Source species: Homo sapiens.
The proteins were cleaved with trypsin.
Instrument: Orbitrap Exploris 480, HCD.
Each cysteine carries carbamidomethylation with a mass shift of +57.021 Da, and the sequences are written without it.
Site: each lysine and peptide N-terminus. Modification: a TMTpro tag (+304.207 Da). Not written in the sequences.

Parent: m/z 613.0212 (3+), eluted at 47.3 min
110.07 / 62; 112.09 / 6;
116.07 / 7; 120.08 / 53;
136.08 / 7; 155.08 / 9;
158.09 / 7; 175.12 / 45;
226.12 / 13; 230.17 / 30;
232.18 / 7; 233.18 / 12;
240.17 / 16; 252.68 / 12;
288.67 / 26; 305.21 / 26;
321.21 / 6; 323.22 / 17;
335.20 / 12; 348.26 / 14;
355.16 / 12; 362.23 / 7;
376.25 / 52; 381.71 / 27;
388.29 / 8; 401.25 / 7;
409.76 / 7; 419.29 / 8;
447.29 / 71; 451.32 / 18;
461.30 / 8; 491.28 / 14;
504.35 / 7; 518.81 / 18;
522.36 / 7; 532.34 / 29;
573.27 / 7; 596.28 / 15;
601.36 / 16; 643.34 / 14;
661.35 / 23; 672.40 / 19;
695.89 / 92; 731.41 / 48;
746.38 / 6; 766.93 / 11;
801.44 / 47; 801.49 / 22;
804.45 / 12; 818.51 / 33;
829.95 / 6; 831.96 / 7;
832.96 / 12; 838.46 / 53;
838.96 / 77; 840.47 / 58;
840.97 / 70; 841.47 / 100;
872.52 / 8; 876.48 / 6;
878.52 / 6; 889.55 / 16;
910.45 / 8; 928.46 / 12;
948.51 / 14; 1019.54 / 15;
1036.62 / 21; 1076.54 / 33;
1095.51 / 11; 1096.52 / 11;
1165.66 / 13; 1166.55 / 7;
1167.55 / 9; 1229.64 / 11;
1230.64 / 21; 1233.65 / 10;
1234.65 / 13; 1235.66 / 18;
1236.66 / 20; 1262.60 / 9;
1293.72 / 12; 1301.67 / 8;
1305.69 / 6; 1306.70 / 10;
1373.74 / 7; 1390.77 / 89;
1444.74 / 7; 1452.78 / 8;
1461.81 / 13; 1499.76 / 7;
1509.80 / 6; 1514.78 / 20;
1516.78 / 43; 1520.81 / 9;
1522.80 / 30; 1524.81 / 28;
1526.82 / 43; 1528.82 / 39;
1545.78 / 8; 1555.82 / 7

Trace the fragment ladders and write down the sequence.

Precursor: m/z 613.0212; charge: 3+; neutral mass: 1836.042 Da.

y ions read from the C-terminal end; the starting point is water plus a proton (19.018):
y1 175.12: +156.10 = R
y ion 818.51: +643.39 = a stretch of undetermined residues
y ion 889.55: +71.04 = A
y ion 1036.62: +147.07 = F
y ion 1165.66: +129.04 = E
y ion 1293.72: +128.06 = a gap (could be Q, or A + G, in either order)
y ion 1390.77: +97.05 = P
y ion 1461.81: +71.04 = A
Intact peptide (MH+) less the final y ion: 375.24 = A with the terminal +304.21

Reading the b ions from the N-terminus, with a proton (1.007) as the start:
b1 376.25: +375.24 = A with the terminal +304.21
b2 447.29: +71.04 = A
b4 601.36: +154.07 = a gap (could be G + P, in either order)
b5 672.40: +71.04 = A
b6 801.44: +129.04 = E
b7 948.51: +147.07 = F
b8 1019.54: +71.03 = A
b10 1230.64: +211.10 = a gap (could be N + P, in either order)
The whole peptide (MH+ - H2O) lies 588.40 above the last b ion, matching a gap (could be K(+304.21) + R, in either order)

Given the precursor mass, the b ion at 601.36 and the y ion at 1293.72 break bonds that are 57.02 apart: G
Given the precursor mass, the b ion at 1230.64 and the y ion at 175.12 break bonds that are 432.30 apart: K(+304.21)

What the steps support is AAPGAEFA[gap 211.10]KR; they leave the rest open.

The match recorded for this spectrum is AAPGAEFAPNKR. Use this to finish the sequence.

- PN: calculated 211.096, observed 211.10
The peptide's calculated mass is 1836.050 Da.

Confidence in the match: confident
Fragment ions:
175.12,y1
818.51,y4
409.76,y4++
889.55,y5
1036.62,y6
518.81,y6++
1165.66,y7
1293.72,y9
1390.77,y10
695.89,y10++
1461.81,y11
731.41,y11++
376.25,b1
447.29,b2
601.36,b4
672.40,b5
801.44,b6
948.51,b7
1019.54,b8
1230.64,b10
158.09,y1-NH3
801.49,y4-NH3
401.25,y4-NH3++
872.52,y5-NH3
1373.74,y10-NH3
348.26,a1
419.29,a2
226.12,APG internal
355.16,PGAE internal
573.27,PGAEFA internal
112.09,immonium R-NH3
120.08,immonium F
305.21,intact tag